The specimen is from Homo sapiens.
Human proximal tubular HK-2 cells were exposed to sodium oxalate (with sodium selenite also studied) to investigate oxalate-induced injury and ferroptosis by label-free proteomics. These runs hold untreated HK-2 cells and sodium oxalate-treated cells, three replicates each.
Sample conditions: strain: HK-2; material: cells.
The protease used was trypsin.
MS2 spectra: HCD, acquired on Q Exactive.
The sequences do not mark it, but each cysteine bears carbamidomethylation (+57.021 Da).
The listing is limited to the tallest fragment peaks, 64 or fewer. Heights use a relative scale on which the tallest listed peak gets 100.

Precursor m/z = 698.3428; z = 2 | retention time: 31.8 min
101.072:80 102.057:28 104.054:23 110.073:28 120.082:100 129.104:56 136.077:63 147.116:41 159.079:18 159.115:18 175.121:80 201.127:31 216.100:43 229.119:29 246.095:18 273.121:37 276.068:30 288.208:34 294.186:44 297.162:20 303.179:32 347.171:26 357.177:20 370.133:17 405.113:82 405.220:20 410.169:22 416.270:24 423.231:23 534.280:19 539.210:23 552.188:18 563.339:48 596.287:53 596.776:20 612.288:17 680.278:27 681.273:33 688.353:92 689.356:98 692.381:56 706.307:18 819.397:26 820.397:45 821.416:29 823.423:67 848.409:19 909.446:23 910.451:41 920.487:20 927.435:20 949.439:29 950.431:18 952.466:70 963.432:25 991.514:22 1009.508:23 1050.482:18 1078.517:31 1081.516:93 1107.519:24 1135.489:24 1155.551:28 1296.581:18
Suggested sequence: VSQEEMEFIQR - firm
Modifications: none | Elemental formula: C59H94N16O21S | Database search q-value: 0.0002 | From protein: Alpha-ketoglutarate dehydrogenase component 4 (KGD4, P82909) | Position in protein: 89-99 | Species: Homo sapiens | Measured neutral mass: 1394.671 Da
Peak annotations:
175.121 y1
303.179 y2
416.270 y3
563.339 y4
692.381 y5
823.423 y6
952.466 y7
1081.516 y8
1296.581 y10
596.287 y9-H2O 2+
596.776 y9-NH3 2+
297.162 b3-H2O
159.115 a2
101.072 Q immonium
102.057 E immonium
104.054 M immonium
120.082 F immonium